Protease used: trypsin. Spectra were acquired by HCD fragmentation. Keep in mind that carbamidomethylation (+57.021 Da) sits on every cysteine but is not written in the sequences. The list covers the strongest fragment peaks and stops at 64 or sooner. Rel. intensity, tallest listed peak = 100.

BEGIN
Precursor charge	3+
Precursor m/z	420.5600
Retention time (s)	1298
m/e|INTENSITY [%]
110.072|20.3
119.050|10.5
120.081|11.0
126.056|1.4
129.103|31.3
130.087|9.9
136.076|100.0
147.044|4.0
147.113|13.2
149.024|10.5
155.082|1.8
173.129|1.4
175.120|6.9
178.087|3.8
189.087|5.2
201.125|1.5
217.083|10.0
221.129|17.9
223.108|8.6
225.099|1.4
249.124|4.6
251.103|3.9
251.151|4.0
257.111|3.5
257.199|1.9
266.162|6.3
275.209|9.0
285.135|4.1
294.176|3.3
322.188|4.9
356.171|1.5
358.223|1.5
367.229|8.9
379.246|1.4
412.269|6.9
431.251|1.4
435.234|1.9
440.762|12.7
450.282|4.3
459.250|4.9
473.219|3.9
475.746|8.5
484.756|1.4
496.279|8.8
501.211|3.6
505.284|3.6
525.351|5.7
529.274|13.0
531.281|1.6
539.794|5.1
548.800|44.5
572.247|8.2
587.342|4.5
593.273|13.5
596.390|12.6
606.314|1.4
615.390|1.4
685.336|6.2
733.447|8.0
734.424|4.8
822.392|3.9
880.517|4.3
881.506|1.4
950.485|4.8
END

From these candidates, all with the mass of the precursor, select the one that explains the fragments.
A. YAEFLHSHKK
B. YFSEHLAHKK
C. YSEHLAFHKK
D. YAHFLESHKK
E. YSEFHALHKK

E, peptide YSEFHALHKK. b and y ions matched in the spectrum: 4 for A, 7 for B, 8 for C, 4 for D and 12 for E.

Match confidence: 90%
Assigned peaks: 110.072 -> immonium H, 120.081 -> immonium F, 129.103 -> y(1)-H2O, 130.087 -> y(1)-NH3, 136.076 -> immonium Y, 147.113 -> y(1), 189.087 -> internal SE-CO, 217.083 -> internal SE, 223.108 -> a(2), 251.103 -> b(2), 251.151 -> internal LH, 257.199 -> y(2)-H2O, 266.162 -> internal HK, 275.209 -> y(2), 285.135 -> internal FH, 294.176 -> y(7)^3, 322.188 -> internal HAL, 356.171 -> internal FHA, 367.229 -> y(6)^2, 379.246 -> internal LHK, 412.269 -> y(3), 440.762 -> y(7)^2, 450.282 -> internal ALHK, 459.250 -> internal HALH, 496.279 -> y(8)-H2O^2, 501.211 -> internal SEFH, 505.284 -> y(8)^2, 525.351 -> y(4), 539.794 -> y(9)-H2O^2, 548.800 -> y(9)^2, 596.390 -> y(5), 733.447 -> y(6), 880.517 -> y(7)